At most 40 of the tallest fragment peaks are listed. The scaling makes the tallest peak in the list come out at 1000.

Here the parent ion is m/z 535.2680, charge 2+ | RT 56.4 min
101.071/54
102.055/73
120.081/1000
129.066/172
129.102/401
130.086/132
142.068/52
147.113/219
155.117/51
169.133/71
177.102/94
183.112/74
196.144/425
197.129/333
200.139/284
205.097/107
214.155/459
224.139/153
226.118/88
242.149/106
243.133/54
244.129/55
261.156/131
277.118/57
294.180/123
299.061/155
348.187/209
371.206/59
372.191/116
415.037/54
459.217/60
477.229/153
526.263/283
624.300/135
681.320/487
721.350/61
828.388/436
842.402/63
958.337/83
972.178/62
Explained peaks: 101.07 [a(1)], 102.06 [immonium E], 120.08 [immonium F], 129.10 [y(1)-H2O], 130.09 [y(1)-NH3], 147.11 [y(1)], 177.10 [internal FG-CO], 205.10 [internal FG], 214.16 [a(2)], 224.14 [b(2)-H2O], 242.15 [b(2)], 244.13 [y(2)-NH3], 261.16 [y(2)], 277.12 [internal FE], 348.19 [y(3)], 371.21 [b(3)-H2O], 372.19 [b(3)-NH3], 459.22 [y(4)-H2O], 477.23 [y(4)], 526.26 [precursor-H2O++], 624.30 [y(5)], 681.32 [y(6)], 828.39 [y(7)]
Sequences that fit: {"QIFGFESNK": "firm"}
Modifications: none | Error: -2.4 ppm | Share of listed intensity explained: 69% | Taxon: Homo sapiens | Order not fixed by the main ion series: Q1-I2

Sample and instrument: The sample comes from Homo sapiens. Digestion of the proteins employed trypsin. The technique used to fragment the peptides was HCD.